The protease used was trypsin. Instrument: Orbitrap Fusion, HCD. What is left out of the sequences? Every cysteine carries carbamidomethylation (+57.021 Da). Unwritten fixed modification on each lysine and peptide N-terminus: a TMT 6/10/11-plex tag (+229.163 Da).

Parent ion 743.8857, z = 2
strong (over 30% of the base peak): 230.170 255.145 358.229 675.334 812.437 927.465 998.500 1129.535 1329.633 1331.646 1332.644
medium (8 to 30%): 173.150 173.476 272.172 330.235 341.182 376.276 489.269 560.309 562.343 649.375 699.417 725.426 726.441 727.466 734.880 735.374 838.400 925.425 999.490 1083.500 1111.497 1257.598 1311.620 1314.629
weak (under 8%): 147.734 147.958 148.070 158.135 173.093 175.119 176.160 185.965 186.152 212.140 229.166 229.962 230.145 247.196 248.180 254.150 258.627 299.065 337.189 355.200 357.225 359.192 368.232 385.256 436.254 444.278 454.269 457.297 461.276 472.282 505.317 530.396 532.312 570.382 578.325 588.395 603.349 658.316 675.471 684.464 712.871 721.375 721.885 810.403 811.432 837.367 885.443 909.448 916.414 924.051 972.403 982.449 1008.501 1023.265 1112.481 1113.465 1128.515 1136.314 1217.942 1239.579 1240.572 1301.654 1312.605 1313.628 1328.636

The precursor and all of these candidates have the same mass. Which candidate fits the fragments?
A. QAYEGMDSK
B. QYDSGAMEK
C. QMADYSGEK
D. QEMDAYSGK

Which one? C, QMADYSGEK.

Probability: 99%
Labelled peaks:
376.276  y1
505.317  y2
562.343  y3
649.375  y4
812.437  y5
927.465  y6
998.500  y7
1129.535  y8
358.229  b1
489.269  b2
560.309  b3
675.334  b4
838.400  b5
925.425  b6
982.449  b7
1111.497  b8
909.448  y6-H2O
658.316  b4-NH3
330.235  a1
461.276  a2
532.312  a3
810.403  a5
1083.500  a8
734.880  precursor-H2O^2+
735.374  precursor-NH3^2+
230.170  whole tag